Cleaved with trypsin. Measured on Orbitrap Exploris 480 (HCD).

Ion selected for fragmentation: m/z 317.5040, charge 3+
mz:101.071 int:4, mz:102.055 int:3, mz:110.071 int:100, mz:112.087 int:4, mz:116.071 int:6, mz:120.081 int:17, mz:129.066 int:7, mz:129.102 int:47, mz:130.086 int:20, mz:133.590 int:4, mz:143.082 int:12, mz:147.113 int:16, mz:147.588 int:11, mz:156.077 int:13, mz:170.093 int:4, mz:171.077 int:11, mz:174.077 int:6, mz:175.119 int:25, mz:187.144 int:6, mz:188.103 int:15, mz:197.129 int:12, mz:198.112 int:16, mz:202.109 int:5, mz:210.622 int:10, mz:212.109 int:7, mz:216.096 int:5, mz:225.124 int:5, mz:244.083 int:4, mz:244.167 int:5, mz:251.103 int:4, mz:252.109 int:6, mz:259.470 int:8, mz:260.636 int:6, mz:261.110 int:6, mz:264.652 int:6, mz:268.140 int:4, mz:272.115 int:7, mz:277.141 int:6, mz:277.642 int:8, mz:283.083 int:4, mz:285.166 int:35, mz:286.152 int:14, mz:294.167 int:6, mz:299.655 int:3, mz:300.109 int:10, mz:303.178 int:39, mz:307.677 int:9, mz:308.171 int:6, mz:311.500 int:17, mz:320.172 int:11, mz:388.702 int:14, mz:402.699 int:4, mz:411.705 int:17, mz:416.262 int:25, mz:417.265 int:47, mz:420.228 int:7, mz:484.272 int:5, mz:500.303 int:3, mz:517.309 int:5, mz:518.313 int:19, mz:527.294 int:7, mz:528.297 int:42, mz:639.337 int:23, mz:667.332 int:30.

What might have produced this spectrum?
HREPFHK
Confidence: 0.95
Other possibilities: nothing close

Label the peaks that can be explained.
E immonium at 102.06, H immonium at 110.07, R-NH3 immonium at 112.09, F immonium at 120.08, y1-H2O at 129.10, y1-NH3 at 130.09, y1 at 147.11, b2++ at 147.59, b3++ at 212.11, b4++ at 260.64, y4++ at 264.65, b2-NH3 at 277.14, b2 at 294.17, p-H2O+++ at 311.50, b6++ at 402.70, y4 at 528.30, a5 at 639.34, b5 at 667.33